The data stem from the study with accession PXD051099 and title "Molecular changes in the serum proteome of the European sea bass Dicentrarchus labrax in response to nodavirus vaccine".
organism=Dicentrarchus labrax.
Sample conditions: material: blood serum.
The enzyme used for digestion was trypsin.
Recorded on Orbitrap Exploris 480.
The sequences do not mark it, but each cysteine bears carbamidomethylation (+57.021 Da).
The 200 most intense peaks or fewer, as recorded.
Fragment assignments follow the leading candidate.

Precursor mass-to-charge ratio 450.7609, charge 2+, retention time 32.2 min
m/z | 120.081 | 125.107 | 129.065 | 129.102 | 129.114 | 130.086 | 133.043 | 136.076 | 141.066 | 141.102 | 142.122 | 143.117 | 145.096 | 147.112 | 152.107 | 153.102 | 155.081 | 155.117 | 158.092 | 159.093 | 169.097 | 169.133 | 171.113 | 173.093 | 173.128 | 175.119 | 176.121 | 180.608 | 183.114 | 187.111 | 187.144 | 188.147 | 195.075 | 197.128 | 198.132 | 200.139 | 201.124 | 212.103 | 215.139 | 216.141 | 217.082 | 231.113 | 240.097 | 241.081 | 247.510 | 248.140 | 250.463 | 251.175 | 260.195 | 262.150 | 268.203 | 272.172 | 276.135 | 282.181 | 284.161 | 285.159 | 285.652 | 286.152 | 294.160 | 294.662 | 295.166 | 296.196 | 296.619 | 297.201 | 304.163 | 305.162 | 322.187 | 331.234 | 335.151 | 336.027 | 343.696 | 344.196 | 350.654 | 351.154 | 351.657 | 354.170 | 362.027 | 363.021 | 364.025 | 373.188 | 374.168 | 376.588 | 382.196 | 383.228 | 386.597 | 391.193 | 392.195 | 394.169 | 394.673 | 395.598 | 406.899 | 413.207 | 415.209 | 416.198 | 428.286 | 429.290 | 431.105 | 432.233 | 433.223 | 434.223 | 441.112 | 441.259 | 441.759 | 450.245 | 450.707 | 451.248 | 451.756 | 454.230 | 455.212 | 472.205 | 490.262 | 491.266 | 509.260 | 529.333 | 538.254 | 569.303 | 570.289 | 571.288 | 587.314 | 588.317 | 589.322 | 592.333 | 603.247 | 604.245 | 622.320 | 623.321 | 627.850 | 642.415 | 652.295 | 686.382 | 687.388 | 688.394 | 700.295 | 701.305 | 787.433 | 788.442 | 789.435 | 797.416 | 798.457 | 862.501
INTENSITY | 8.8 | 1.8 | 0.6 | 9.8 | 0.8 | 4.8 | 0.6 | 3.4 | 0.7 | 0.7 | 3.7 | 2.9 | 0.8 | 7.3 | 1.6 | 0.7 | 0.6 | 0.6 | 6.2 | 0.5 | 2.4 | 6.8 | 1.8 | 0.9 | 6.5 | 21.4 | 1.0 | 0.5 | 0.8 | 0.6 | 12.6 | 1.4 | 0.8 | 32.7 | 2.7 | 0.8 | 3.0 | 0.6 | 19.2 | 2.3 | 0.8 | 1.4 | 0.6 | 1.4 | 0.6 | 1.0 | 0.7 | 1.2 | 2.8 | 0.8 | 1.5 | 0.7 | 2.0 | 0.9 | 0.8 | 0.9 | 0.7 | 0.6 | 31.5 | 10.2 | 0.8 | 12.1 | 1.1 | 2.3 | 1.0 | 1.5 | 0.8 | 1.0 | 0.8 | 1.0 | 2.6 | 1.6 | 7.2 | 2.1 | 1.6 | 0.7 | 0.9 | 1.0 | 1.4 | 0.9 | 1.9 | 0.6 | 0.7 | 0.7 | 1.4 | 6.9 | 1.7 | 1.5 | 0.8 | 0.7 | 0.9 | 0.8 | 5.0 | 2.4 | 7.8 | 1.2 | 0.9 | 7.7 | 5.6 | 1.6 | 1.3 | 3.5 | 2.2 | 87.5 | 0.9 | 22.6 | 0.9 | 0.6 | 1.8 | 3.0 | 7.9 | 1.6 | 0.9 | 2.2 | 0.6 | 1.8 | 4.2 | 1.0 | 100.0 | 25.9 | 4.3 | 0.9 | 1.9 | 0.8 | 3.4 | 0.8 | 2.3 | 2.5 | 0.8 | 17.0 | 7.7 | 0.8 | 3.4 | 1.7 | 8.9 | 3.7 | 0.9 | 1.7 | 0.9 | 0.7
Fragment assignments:
y(1) +R 175.119
y(2) +E 304.163
y(3) +S 391.193
y(4) +V 490.262
y(5) +P 587.314
y(5)++ 294.160
y(6) +V 686.382
y(6)++ 343.696
y(7) +T 787.433
b(2) +LT 215.139
y(1)-NH3 158.092
y(2)-H2O 286.152
y(3)-NH3 374.168
y(5)-H2O 569.303
y(5)-NH3 570.289
b(2)-H2O 197.128
b(3)-H2O 296.196
a(2) 187.144
internal TV-CO 173.128
internal TV-H2O 183.114
internal TV 201.124
internal SE 217.082
internal PVS 284.161
internal VPVS 383.228
R immonium 129.114
y(1)-NH3 isotope 159.093
y(1) isotope 176.121
a(2) isotope 188.147
b(2)-H2O isotope 198.132
b(2) isotope 216.141
y(5)++ isotope 294.662
y(5)++ 2nd isotope 295.166
b(3)-H2O isotope 297.201
y(6)++ isotope 344.196
y(3) isotope 392.195
y(4) isotope 491.266
y(5)-NH3 isotope 571.288
y(5) isotope 588.317
y(5) 2nd isotope 589.322
y(6) isotope 687.388
y(6) 2nd isotope 688.394
y(7) isotope 788.442
Matches:
1) LTVPVSER - 0.99
Chemical formula: C39H69N11O13
Monoisotopic mass: 899.5076 Da
Precursor error: -0.4 ppm
Backbone bonds with an ion: 7 of 7
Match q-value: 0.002
Measured neutral mass: 899.507 Da
Cleavage: one end was not made by the enzyme
Order not fixed by the main ion series: none